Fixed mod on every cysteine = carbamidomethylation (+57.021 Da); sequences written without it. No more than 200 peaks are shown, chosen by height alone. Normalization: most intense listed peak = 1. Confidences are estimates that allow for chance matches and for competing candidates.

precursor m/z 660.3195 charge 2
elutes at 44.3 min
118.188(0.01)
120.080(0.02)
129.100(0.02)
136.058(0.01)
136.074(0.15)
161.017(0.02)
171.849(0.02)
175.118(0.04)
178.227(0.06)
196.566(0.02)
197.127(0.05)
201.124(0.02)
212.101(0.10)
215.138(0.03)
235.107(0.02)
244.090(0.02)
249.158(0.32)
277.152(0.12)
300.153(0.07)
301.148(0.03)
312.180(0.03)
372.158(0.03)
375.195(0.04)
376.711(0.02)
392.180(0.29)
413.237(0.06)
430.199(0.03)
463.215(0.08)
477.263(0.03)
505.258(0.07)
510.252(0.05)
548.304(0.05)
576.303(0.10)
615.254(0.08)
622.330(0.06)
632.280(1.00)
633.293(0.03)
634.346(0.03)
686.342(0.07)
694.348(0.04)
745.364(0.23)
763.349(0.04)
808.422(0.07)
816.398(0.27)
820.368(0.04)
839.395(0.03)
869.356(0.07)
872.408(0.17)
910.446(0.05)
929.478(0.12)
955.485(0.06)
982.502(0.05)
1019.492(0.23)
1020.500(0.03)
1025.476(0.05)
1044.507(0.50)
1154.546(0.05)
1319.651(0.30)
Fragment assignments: 120.080 [imm. F], 175.118 [y1], 212.101 [b3-H2O], 301.148 [b4], 312.180 [y2], 510.252 [y7++], 686.342 [y5], 808.422 [y6-CH4SO], 872.408 [y6], 955.485 [y7-CH4SO], 1019.492 [y7], 1020.500 [y7 M+1]
Proposed peptide: GTAAFWM[Oxidation]NLHR
P(correct): 90%
Formula: C59H86N18O15S
Monoisotopic mass: 1318.6241 Da
Bond coverage: 5 of 10
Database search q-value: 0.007
Protein: procollagen-proline 4-dioxygenase (PH4alphaEFB, Q9VA69)
Taxon: Drosophila melanogaster
Observed mass: 1318.624 Da
Order not fixed by the main ion series: G1-A4, M7-L9

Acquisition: The sample is from Drosophila melanogaster. Experimental condition: strain: S2 cells; material: nuclear extract; extract: immunoprecipitation eluate. Enzyme: trypsin. MS/MS acquired on Orbitrap Fusion Lumos.